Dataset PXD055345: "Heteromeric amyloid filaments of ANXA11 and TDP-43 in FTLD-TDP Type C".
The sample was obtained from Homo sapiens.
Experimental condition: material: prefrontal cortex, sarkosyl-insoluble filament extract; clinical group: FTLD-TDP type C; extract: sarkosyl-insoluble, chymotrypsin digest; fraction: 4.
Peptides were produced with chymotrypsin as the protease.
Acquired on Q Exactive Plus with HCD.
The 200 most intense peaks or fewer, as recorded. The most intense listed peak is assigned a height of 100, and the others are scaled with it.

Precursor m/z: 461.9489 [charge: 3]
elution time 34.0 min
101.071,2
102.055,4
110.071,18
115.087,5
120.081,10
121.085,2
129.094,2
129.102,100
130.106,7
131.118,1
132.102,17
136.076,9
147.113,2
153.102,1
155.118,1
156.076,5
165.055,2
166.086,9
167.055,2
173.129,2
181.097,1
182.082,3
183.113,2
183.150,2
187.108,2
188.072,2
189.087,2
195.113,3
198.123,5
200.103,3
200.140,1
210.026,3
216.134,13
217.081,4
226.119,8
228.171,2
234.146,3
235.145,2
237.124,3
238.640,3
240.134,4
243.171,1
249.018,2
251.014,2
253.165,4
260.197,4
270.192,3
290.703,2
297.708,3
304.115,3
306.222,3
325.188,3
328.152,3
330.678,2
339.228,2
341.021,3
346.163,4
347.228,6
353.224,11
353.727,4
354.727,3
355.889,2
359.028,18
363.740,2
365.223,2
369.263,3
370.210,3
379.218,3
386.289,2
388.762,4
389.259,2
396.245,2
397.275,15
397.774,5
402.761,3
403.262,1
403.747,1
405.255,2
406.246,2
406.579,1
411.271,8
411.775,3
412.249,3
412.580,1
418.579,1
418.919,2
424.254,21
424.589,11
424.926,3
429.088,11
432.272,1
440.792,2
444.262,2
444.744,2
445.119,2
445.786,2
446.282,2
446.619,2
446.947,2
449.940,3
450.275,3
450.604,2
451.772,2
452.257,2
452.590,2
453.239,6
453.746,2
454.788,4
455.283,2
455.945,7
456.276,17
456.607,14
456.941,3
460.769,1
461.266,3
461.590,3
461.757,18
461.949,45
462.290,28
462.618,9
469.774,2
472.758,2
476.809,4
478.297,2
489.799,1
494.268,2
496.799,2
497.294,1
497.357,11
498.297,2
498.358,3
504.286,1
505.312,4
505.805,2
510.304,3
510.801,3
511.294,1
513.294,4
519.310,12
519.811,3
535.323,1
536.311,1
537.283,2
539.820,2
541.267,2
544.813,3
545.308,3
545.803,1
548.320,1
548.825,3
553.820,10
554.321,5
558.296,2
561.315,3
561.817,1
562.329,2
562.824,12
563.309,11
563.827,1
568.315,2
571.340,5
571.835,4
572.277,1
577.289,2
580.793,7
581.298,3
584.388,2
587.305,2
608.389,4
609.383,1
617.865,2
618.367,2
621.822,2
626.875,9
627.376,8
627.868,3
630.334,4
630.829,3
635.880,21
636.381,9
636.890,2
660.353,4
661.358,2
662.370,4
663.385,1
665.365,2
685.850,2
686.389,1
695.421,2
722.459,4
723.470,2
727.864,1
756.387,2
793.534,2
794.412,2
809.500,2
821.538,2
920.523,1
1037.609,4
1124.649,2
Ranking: {"IRVKPQVSESKL": 0.99}
PTMs: none
Precursor mass error: +0.2 ppm
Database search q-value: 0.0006
Precursor neutral mass: 1382.825 Da
Ions assigned:
  132.102 y_1
  260.197 y_2
  347.228 y_3
  238.640 y_4++
  563.309 y_5
  662.370 y_6
  635.880 y_11++
  424.254 y_11+++
  270.192 b_2
  369.263 b_3
  497.357 b_4
  297.708 b_5++
  722.459 b_6
  821.538 b_7
  411.271 b_7++
  454.788 b_8++
  1037.609 b_9
  519.310 b_9++
  1124.649 b_10
  562.824 b_10++
  626.875 b_11++
  243.171 y_2-NH3
  548.825 y_10-H2O++
  253.165 b_2-NH3
  353.224 b_6-NH3++
  402.761 b_7-NH3++
  445.786 b_8-H2O++
  510.304 b_9-H2O++
  553.820 b_10-H2O++
  617.865 b_11-H2O++
  618.367 b_11-NH3++
  455.945 precursor-H2O+++
  456.276 precursor-NH3+++
  461.949 precursor+++
  304.115 internal-SES
  325.188 internal-PQV
  101.071 imm. Q
  102.055 imm. E
  353.727 b_6-NH3++ 13C
  403.262 b_7-NH3++ 13C
  411.775 b_7++ 13C
  424.589 y_11+++ 13C
  424.926 y_11+++ 13C2
  456.607 precursor-NH3+++ 13C
  456.941 precursor-NH3+++ 13C2
  498.358 b_4 13C
  510.801 b_9-H2O++ 13C
  519.811 b_9++ 13C
  554.321 b_10-H2O++ 13C
  627.376 b_11++ 13C
  636.381 y_11++ 13C